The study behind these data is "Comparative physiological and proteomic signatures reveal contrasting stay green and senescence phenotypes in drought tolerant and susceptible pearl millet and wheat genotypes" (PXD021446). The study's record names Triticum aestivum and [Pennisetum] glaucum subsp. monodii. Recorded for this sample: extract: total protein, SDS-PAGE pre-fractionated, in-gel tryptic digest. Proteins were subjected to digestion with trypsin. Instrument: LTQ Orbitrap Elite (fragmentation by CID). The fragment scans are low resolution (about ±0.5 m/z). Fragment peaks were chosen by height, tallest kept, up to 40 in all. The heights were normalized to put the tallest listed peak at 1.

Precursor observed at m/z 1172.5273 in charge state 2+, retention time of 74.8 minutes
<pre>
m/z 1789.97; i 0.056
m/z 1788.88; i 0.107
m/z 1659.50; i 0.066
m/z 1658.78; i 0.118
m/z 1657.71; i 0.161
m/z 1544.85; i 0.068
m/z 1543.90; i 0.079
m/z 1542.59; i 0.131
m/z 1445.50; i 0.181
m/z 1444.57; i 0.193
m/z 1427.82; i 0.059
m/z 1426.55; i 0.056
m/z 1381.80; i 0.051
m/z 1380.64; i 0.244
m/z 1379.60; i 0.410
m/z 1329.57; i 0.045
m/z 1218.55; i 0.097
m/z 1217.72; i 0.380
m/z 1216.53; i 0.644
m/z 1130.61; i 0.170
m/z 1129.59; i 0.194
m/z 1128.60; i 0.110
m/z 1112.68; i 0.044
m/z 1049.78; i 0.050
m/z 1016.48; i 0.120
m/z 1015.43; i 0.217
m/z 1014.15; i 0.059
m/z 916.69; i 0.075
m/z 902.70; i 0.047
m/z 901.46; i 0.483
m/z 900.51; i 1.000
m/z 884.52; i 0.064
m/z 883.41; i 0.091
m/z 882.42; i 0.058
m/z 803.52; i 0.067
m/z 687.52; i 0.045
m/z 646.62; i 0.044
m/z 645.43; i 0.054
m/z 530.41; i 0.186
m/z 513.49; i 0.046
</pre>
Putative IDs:
* VLSQQMDYYSNDPSADQINR | secure
Mods: none | Elemental formula: C98H150N28O37S | Precursor mass error: -1.6 ppm | Bond coverage: 11 of 19 | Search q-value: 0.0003 | Neutral mass: 2343.040 Da | Order not shown by the fragments: V1-Q5, S14-A15, Q17-R20
Identified fragments:
mz,ion
530.41,y4
645.43,y5
803.52,y7
900.51,y8
1015.43,y9
1129.59,y10
1216.53,y11
1379.60,y12
1542.59,y13
1657.71,y14
1788.88,y15
687.52,b6
1128.60,b9
1329.57,b11
1444.57,b12
513.49,y4-NH3
882.42,y8-H2O
883.41,y8-NH3
1112.68,y10-NH3
1014.15,y17-H2O^2
1426.55,b12-H2O
884.52,y8-NH3 isotope
901.46,y8 isotope
1016.48,y9 isotope
1130.61,y10 isotope
1217.72,y11 isotope
1380.64,y12 isotope
1445.50,b12 isotope
1658.78,y14 isotope
1789.97,y15 isotope